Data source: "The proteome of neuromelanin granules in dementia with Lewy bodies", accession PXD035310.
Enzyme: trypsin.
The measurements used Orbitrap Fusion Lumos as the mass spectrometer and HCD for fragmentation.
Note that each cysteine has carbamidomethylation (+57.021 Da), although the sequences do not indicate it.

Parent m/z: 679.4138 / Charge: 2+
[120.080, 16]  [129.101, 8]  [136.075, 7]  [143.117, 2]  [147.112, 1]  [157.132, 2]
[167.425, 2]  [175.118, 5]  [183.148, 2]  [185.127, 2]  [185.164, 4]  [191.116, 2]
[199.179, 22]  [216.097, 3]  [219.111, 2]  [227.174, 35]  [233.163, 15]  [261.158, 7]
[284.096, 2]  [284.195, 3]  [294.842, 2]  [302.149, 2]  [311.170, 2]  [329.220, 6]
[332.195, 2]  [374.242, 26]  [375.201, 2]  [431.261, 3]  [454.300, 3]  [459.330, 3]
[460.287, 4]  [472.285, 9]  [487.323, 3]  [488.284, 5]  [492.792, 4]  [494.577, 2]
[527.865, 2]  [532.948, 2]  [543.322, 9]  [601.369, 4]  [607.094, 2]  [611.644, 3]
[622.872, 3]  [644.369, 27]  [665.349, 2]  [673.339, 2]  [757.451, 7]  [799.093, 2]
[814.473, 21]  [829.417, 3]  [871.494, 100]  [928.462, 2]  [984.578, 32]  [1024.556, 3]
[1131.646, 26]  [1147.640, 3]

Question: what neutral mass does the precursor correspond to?
1356.813 Da, which is the difference m/z − 1.00728 multiplied by 2.

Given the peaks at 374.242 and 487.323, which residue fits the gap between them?
Taking the difference yields 113.081, in agreement with leucine or isoleucine (L/I), residue mass 113.084.

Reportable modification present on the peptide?
No modification to report.

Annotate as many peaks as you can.
175.12 → y1 +R
472.29 → y4 +PTV
543.32 → y5 +A
644.37 → y6 +T
757.45 → y7 +I
814.47 → y8 +G
871.49 → y9 +G
984.58 → y10 +I
492.79 → y10^2
1131.65 → y11 +F
622.87 → y12^2 +L
227.17 → b2 +IL
374.24 → b3 +F
487.32 → b4 +I
601.37 → b6 +GG
199.18 → a2
459.33 → a4
233.16 → internal-LF-CO
261.16 → internal-LF
375.20 → internal-FIGG
431.26 → internal-LFIG
120.08 → immonium F

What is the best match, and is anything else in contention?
{"ILFIGGITAPTVR": "firm"}

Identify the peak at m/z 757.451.
The annotation at m/z 757.451 is y7, which stands for the last 7 residues (ITAPTVR), charge 1+.